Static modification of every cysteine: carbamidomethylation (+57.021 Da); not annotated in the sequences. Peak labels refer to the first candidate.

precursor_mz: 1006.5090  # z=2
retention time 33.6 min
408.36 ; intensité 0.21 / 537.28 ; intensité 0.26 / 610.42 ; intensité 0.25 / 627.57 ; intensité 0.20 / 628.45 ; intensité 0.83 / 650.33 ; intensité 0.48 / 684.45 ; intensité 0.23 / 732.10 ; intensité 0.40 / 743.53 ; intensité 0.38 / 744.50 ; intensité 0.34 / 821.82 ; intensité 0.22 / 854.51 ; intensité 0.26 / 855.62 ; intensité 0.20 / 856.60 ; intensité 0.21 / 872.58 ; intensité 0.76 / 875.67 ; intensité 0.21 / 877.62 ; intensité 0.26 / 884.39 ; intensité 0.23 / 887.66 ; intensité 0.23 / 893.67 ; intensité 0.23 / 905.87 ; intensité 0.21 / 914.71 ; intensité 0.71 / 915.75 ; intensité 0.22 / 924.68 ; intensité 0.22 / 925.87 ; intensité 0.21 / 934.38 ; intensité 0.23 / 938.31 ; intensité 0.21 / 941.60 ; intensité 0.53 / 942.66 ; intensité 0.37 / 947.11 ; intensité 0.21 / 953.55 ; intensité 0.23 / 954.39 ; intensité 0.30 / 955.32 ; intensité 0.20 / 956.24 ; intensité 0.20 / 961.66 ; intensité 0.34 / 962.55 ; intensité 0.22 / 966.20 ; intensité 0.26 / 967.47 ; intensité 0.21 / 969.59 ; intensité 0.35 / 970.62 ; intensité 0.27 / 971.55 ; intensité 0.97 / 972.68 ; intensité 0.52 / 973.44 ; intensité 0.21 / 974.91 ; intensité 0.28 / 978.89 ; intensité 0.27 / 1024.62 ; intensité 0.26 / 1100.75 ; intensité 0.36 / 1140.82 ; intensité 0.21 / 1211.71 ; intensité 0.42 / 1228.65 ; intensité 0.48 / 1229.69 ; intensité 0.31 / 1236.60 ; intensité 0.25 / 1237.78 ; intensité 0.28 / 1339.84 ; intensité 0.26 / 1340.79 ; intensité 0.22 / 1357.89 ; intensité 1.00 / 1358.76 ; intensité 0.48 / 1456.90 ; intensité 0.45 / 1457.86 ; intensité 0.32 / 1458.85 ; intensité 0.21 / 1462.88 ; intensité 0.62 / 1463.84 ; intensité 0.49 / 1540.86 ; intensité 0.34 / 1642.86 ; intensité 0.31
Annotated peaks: 628.45 y5 | 743.53 y6 +D | 872.58 y7 +E | 971.55 y8 +V | 1100.75 y9 +E | 1228.65 y10 +Q | 1357.89 y11 +E | 1456.90 y12 +V | 1642.86 y13 +W | 914.71 y15^2 +GQ | 1140.82 b10 | 1540.86 b13 +EDR | 610.42 y5-H2O | 854.51 y7-H2O | 953.55 y8-H2O | 1339.84 y11-H2O | 1024.62 b9-NH3 | 627.57 a6 | 972.68 y8 M+1 | 1229.69 y10 M+1 | 1340.79 y11-H2O M+1 | 1358.76 y11 M+1 | 1457.86 y12 M+1
Proposed peptides:
#1 LAGQWVEQEVEDRPEVK [very high]
Modifications: none
Calculated monoisotopic mass: 2011.0011 Da
Intensity explained: 47%
Backbone bonds with an ion: 11 of 16
Observed mass: 2011.003 Da
Order not shown by the fragments: L1-A2, G3-Q4, P14-K17

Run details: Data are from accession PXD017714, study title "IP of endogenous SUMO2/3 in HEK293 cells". The origin of the sample is Homo sapiens. Recorded for this sample: strain: HEK293 Flp-In T-REx; material: cells; genotype: tetracycline-inducible BirA*-glucocorticoid receptor (wild type GR); treatment: vehicle (ethanol); time: 2 h; temperature: heat shock 43 °C; extract: SUMO2/3 immunoprecipitation. Digestion enzyme: trypsin. The fragmentation method was CID, and the measurements were made on LTQ Orbitrap Elite. MS2 resolution: low (0.5 m/z tolerance).